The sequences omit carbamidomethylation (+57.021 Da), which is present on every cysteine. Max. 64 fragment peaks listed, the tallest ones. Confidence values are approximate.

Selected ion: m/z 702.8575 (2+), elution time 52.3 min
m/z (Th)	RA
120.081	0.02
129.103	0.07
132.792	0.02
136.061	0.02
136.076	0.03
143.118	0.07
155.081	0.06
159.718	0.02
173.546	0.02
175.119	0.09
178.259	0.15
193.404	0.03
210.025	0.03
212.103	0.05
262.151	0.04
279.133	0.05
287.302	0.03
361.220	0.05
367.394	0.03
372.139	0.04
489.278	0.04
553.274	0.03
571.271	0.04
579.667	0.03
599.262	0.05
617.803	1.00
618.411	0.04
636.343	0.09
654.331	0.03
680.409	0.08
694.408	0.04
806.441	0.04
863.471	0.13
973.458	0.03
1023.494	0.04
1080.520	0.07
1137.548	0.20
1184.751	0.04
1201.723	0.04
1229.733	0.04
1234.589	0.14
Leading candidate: AVPGGCGGIFQVSR
Certainty: secure, 99%
Modifications: only the fixed ones
Formula: C60H97N19O18S
Monoisotopic mass: 1403.6980 Da
Mass error: +1.8 ppm
Matched intensity: 69%
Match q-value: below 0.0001
Protein match: Cubilin (Cubn, Q9JLB4)
Protein positions: 1505-1518
Species: Mus musculus
Precursor neutral mass: 1403.700 Da
Peak assignments:
mz,ion
120.081,imm F
143.118,a_2
155.081,internal-PG
175.119,y_1
212.103,internal-PGG
262.151,y_2
361.220,y_3
489.278,y_4
599.262,b_7
617.803,y_12^2+
636.343,y_5
806.441,y_7
863.471,y_8
1023.494,y_9
1080.520,y_10
1137.548,y_11
1234.589,y_12

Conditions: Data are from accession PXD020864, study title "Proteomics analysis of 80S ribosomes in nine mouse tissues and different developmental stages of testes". This sample is of Mus musculus origin. The sample: material: kidney; time: adult; extract: 80S ribosome (monosome) proteins. The protease here was trypsin. Tandem mass spectra were obtained on Orbitrap Fusion Lumos by means of HCD fragmentation.